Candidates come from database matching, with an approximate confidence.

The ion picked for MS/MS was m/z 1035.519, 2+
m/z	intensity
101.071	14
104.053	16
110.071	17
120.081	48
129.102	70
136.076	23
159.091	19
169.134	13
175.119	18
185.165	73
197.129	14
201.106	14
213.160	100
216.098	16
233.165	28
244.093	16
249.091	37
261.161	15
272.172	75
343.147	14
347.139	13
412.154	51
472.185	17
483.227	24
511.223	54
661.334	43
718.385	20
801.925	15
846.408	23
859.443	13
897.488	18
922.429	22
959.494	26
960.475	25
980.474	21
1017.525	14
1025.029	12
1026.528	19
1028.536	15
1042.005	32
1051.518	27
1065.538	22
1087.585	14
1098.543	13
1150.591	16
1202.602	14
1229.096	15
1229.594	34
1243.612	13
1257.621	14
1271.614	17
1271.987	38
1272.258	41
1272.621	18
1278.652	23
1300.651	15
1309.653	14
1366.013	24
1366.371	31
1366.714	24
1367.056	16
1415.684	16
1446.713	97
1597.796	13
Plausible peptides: {"TM[+15.9949]YVIPFC[+71.0371]MGPLDSPLAK": 0.35, "something else": 0.65}
Observed mass: 2069.023 Da
Annotated peaks:
* 897.488 = y9
* 1028.536 = y10
* 1202.602 = y11
* 1446.713 = y13
* 249.091 = b2
* 412.154 = b3
* 511.223 = b4
* 129.102 = y1-H2O
* 483.227 = a4
* 104.053 = immonium M
* 120.081 = immonium F
* 136.076 = immonium Y

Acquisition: The analysed material came from Akkermansia muciniphila ATCC BAA-835. The sample: strain: MucT (ATCC BAA-835); material: cells; medium: basal medium; treatment: vehicle control; time: 12 h. The digesting enzyme was trypsin. Note that the data were acquired on Orbitrap Exploris 480 with HCD fragmentation.